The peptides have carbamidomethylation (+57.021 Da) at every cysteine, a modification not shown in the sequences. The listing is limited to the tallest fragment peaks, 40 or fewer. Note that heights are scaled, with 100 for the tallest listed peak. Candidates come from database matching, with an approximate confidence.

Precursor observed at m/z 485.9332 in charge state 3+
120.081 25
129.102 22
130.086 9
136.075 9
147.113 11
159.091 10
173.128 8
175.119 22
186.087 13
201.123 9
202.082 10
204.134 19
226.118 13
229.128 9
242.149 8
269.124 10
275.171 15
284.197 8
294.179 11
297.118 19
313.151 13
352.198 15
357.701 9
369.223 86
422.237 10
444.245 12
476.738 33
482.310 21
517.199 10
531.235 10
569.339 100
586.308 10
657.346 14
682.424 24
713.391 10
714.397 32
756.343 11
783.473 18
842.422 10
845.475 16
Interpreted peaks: 569.339 (y5), 369.223 (y3), 682.424 (y6), 175.119 (y1), 482.310 (y4), 783.473 (y7), 352.198 (y3-NH3), 202.082 (b2), 201.123 (int LS), 173.128 (int LS-CO)
Sequences that fit:
1. SNGVSDITLSLPPR [99%]
Mods: none | Theoretical neutral mass: 1454.7729 Da | Precursor mass error: +3.3 ppm | Matched intensity: 43% | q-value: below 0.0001 | Taxon: Sordaria macrospora | Measured neutral mass: 1454.778 Da

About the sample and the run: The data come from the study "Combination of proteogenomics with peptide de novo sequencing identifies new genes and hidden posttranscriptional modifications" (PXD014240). The specimen is from Sordaria macrospora. The digest was prepared with trypsin.